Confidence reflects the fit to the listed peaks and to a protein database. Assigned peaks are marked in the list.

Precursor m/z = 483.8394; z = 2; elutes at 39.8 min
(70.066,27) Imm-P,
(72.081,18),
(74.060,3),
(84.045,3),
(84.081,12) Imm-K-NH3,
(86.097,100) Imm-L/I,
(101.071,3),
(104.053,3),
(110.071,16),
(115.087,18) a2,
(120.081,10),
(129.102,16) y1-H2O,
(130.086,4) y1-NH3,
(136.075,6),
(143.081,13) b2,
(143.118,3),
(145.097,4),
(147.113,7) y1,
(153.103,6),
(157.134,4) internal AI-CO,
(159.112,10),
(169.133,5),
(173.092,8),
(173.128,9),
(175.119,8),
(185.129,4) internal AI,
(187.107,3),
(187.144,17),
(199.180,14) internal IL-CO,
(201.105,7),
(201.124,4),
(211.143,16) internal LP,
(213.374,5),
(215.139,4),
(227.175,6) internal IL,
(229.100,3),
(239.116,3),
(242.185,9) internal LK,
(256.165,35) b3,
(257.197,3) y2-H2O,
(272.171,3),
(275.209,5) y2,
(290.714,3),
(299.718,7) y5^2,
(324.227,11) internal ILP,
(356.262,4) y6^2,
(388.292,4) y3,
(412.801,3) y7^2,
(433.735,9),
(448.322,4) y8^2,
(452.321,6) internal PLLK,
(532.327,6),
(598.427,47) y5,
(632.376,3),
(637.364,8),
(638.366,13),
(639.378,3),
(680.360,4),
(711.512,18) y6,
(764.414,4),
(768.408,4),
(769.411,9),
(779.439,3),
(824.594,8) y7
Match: AAILPLLKK 0.99
Modified residues: none
Calculated mass: 965.6637 Da
Precursor mass error: +0.5 ppm
Intensity explained: 64%
Cleavages seen: 7 of 8
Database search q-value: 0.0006
Observed mass: 965.664 Da

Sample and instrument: The biological source of the sample is Maribacter sp. MAR_2009_72. Conditions of this sample: strain: MAR_2009_72 (DSM 29384); material: cells; medium: HaHa_100V with 0.3 g/L casamino acids; treatment: galactose; dose: 2 g/L; time: harvest at OD600 0.25. The protease used was trypsin. Data were collected with HCD fragmentation on Q Exactive HF.